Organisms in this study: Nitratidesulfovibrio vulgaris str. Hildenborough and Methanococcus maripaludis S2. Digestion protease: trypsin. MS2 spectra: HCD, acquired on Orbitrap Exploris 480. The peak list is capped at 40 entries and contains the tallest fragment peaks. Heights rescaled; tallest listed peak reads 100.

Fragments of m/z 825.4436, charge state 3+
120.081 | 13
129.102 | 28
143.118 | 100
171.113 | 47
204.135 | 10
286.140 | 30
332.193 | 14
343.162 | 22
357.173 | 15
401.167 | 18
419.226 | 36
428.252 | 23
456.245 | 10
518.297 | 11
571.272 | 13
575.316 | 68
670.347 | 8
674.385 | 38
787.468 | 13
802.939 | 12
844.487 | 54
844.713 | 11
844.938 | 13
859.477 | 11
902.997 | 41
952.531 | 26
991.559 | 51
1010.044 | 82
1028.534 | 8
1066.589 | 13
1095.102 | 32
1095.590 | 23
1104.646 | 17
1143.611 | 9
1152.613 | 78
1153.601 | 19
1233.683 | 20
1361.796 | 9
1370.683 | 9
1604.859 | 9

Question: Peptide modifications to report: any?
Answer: None.

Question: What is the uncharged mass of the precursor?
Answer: From (m/z − 1.00728) × 3 we get 2473.309 Da.

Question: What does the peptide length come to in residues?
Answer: 25 amino acid residues.

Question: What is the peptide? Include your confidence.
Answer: AVDGIDVSINEKEIFGLVGVSGAGK
Confidence: very strong, 99%

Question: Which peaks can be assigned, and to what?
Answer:
120.081 → imm. F
129.102 → y1-H2O
143.118 → a2
171.113 → b2
204.135 → y2
286.140 → b3
332.193 → y4
343.162 → b4
401.167 → internal-DGID
419.226 → y5
428.252 → a5
456.245 → b5
518.297 → y6
571.272 → b6
575.316 → y7
670.347 → b7
674.385 → y8
787.468 → y9
802.939 → y16 2+
844.487 → y10
859.477 → y17 2+
902.997 → y18 2+
952.531 → y19 2+
991.559 → y11
1010.044 → y20 2+
1066.589 → y21 2+
1095.102 → y22 2+
1104.646 → y12
1143.611 → y23-H2O 2+
1152.613 → y23 2+
1233.683 → y13
1361.796 → y14
1370.683 → b13
1604.859 → y16

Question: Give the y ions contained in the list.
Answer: y2, y4, y5, y6, y7, y8, y9, y10, y11, y12, y13, y14, y16, y17, y18, y19, y20, y21, y22 and y23.

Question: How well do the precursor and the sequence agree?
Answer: The m/z should be 825.4427 in theory, so the error is +1.0 ppm.

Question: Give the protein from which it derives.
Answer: Methyl coenzyme M reductase, component A2 (atwA, Q6LZK7, Methanococcus maripaludis), residues 300 to 324.